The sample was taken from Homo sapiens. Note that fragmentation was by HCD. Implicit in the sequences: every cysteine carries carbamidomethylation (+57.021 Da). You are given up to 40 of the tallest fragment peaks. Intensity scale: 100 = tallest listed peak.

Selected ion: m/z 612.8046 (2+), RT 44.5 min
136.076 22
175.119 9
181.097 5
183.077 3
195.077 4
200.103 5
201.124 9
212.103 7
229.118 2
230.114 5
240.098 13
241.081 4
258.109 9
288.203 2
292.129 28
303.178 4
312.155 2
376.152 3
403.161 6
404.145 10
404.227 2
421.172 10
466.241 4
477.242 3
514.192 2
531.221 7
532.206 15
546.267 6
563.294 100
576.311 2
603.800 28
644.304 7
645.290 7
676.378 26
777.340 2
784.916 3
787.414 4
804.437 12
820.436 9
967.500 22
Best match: QEYQLPYQR, almost certain
PTMs: none; Theoretical neutral mass: 1223.5935 Da; Bond coverage: 7 of 8; Protein's organism: Homo sapiens; Order taken from the database: Q1-E2
Fragment assignments:
136.076 Imm-Y
175.119 y1
230.114 a2
240.098 b2-18
241.081 b2-17
258.109 b2
292.129 internal-YQ
303.178 y2
403.161 b3-18
404.145 b3-17
421.172 b3
466.241 y3
531.221 b4-18
532.206 b4-17
546.267 y4-17
563.294 y4
603.800 precursor-18^2
644.304 b5-18
645.290 b5-17
676.378 y5
787.414 y6-17
804.437 y6
967.500 y7